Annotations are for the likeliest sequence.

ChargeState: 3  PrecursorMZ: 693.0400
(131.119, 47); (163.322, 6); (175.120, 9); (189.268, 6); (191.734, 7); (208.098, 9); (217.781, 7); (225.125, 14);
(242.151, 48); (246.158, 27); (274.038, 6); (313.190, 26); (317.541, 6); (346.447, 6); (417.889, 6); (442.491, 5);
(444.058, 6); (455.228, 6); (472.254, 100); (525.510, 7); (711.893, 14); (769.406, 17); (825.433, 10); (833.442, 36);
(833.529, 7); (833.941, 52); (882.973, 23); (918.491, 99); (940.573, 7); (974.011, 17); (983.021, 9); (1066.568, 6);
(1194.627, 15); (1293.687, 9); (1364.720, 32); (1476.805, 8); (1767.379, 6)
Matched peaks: 175.12 is y1, 246.16 is y2, 472.25 is y4, 711.89 is y13++, 769.41 is y14++, 833.44 is y15++, 882.97 is y16++, 918.49 is y17++, 242.15 is b2, 313.19 is b3, 455.23 is y4-NH3, 974.01 is y18-NH3++, 225.13 is b2-NH3, 833.94 is y15++ isotope
Candidates, best first:
* LQAVQDILRGPLGEDPEAR, high
Monoisotopic mass: 2076.0964 Da | Precursor mass error: +0.9 ppm | Backbone bonds with an ion: 8 of 18

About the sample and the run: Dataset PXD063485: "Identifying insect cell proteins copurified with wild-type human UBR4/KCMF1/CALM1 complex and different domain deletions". Biological source: Trichoplusia ni. Conditions of this sample: strain: High Five cells; material: purified recombinant human UBR4/KCMF1/CALM1 complex with copurified insect proteins; extract: HisTrap affinity and size-exclusion purification. enzyme=trypsin. Setup: Orbitrap Exploris 480, HCD.